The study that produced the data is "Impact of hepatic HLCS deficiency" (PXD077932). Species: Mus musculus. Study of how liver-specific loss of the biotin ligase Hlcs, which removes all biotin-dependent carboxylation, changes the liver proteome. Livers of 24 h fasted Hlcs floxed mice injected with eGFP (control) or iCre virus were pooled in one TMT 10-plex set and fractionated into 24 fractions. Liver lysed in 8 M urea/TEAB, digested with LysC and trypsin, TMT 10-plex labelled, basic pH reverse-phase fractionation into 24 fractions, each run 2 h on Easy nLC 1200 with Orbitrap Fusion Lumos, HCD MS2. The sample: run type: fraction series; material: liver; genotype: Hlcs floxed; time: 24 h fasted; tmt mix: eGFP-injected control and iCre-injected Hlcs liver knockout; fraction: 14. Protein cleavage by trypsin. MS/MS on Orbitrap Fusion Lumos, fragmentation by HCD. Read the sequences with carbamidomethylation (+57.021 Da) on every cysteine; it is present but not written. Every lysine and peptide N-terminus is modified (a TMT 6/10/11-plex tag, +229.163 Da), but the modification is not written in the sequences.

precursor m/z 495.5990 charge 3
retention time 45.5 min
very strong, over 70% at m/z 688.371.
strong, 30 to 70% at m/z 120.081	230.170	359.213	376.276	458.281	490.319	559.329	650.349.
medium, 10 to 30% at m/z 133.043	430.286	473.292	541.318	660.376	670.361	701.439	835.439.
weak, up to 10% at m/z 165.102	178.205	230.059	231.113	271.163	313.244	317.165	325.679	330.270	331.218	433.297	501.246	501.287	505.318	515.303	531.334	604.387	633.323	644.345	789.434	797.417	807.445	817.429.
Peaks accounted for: y1 = 376.276; y2 = 490.319; y3 = 650.349; y3²⁺ = 325.679; y4 = 797.417; b1 = 359.213; b2 = 458.281; b3 = 559.329; b4 = 688.371; b5 = 835.439; y2-NH3 = 473.292; y3-NH3 = 633.323; y3-NH3²⁺ = 317.165; b3-H2O = 541.318; b4-H2O = 670.361; b5-H2O = 817.429; a1 = 331.218; a2 = 430.286; a3 = 531.334; a4 = 660.376; a5 = 807.445; immonium F = 120.081; immonium C(cam) = 133.043; cleaved tag = 230.170
What it could be:
1. EVTEFCNK (confident)
Chemical formula: C59[13C]8H107N13[15N]2O20S; Calculated mass: 1483.7747 Da; Backbone bonds with an ion: 7 of 7; Protein: Prostaglandin E synthase 2 (Ptges2, Q8BWM0); Precursor neutral mass: 1483.775 Da